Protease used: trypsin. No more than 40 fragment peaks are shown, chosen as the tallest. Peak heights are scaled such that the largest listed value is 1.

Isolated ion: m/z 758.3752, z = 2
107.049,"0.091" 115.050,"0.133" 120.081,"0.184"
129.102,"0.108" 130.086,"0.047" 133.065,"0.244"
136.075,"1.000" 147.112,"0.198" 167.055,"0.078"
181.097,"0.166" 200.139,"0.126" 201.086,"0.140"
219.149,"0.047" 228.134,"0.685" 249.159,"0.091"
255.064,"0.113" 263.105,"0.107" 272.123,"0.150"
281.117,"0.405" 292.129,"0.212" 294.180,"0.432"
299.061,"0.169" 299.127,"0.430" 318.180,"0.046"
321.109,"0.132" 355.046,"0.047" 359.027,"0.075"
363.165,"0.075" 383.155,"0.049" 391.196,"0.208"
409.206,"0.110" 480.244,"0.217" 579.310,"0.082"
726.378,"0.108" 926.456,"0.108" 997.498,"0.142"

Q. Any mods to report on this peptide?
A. Yes, the peptide is modified: carbamylation on the N-terminus.

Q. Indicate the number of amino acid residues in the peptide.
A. The peptide is 13 residues long.

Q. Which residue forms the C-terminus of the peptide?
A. Lysine, written K.

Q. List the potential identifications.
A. (+43.01)-ALYQAEAFVADFK
Chance of being right: 85%

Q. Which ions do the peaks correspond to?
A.
115.050 b1+
120.081 immonium F
129.102 y1-H2O+
130.086 y1-NH3+
136.075 immonium Y
147.112 y1+
200.139 a2+
201.086 internal AE
228.134 b2+
272.123 internal AEA
292.129 internal YQ
294.180 y2+
318.180 internal AFV
363.165 internal YQA
391.196 b3+
409.206 y3+
480.244 y4+
579.310 y5+
726.378 y6+
926.456 y8+
997.498 y9+

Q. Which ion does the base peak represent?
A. It is immonium Y at m/z 136.075: the immonium ion of tyrosine.

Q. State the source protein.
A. Serine protease inhibitor A3K (Serpina3k, P05545), residues 155 to 167; it is shared, with other genes numbering 1.

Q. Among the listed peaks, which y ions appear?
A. y1, y2, y3, y4, y5, y6, y8 and y9.

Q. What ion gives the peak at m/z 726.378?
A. Assignment for m/z 726.378: y6+, i.e. the last 6 residues (FVADFK), charge 1+.